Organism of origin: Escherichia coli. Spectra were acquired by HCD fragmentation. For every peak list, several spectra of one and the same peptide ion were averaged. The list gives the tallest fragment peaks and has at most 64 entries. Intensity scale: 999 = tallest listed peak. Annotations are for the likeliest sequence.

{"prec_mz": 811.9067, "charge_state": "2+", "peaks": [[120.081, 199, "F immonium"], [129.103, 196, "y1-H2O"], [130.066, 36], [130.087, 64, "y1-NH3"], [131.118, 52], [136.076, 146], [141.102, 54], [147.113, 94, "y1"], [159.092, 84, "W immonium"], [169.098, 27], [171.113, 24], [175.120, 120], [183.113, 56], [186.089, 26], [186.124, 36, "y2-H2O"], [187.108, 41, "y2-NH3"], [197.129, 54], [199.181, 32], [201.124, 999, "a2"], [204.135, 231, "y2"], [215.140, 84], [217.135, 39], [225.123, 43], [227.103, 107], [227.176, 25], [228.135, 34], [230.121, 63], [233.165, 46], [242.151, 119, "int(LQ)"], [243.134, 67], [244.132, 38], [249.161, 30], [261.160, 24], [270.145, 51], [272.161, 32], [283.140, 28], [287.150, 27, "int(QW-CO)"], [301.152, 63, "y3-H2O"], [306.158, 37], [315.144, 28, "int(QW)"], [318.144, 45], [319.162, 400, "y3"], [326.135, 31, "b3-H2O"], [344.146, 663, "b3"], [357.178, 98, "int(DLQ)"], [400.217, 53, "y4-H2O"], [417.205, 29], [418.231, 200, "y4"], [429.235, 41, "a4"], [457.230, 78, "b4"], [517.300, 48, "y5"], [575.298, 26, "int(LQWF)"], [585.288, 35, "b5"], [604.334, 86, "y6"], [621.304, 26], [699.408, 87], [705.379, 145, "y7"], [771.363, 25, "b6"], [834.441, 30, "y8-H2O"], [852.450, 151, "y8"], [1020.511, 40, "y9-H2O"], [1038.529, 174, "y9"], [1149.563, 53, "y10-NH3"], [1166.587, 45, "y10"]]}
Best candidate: DIDLQWFTSVVN(+0.98)GK
Confidence: 0.99
Other candidates: -
Modifications: deamidation on N12; Chemical formula: C74H111N17O24; Monoisotopic mass: 1621.7988 Da; Protein: Ubiquinone biosynthesis accessory factor UbiT (ubiT, P64599); Protein's organism: Escherichia coli; Stretches of unproven order: D1-D3